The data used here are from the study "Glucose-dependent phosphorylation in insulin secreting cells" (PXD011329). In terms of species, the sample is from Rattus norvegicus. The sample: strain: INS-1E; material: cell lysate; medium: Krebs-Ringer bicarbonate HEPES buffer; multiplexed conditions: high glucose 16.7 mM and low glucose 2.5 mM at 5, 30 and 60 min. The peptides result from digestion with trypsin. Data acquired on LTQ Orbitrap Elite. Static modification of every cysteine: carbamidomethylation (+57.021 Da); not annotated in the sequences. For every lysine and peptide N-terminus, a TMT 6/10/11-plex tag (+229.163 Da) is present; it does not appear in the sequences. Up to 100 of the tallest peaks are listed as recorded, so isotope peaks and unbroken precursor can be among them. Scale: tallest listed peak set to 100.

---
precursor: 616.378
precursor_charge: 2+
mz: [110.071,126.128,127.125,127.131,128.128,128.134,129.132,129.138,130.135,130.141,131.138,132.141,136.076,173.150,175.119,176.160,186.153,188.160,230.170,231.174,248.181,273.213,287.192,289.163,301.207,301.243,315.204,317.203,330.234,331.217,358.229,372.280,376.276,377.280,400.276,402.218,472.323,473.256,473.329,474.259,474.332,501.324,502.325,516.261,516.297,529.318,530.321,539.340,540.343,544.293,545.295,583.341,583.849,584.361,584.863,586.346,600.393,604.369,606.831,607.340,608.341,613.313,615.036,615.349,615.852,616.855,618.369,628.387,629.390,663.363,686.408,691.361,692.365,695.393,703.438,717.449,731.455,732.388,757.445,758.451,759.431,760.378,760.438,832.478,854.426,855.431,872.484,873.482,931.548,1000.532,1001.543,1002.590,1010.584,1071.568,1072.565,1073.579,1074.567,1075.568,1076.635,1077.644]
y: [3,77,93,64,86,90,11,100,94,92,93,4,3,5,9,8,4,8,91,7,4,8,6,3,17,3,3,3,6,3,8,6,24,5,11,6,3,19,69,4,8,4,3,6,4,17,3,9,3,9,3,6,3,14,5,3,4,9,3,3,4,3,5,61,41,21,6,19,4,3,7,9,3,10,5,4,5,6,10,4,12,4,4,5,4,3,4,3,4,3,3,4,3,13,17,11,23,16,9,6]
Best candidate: AVEVMPK
Match confidence: 99%
Close rivals: none found
Formula: C50[13C]8H100N10[15N]2O14S | Monoisotopic mass: 1230.7412 Da | Intensity explained: 69% | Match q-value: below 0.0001 | Measured neutral mass: 1230.741 Da | Residues the ladder does not order: none
Peak labels: 376.276 is y1, 473.329 is y2, 604.369 is y3, 703.438 is y4, 832.478 is y5, 931.548 is y6, 301.207 is b1, 400.276 is b2, 529.318 is b3, 628.387 is b4, 759.431 is b5, 686.408 is y4-NH3, 273.213 is a1, 372.280 is a2, 501.324 is a3, 600.393 is a4, 230.170 is whole tag, 126.128 is tag reporter, 127.125 is tag reporter, 127.131 is tag reporter, 128.128 is tag reporter, 128.134 is tag reporter, 129.132 is tag reporter, 129.138 is tag reporter, 130.135 is tag reporter, 130.141 is tag reporter, 131.138 is tag reporter, 132.141 is tag reporter M+1, 231.174 is whole tag M+1, 377.280 is y1 M+1, 474.332 is y2 M+1, 502.325 is a3 M+1, 530.321 is b3 M+1, 629.390 is b4 M+1, 760.438 is b5 M+1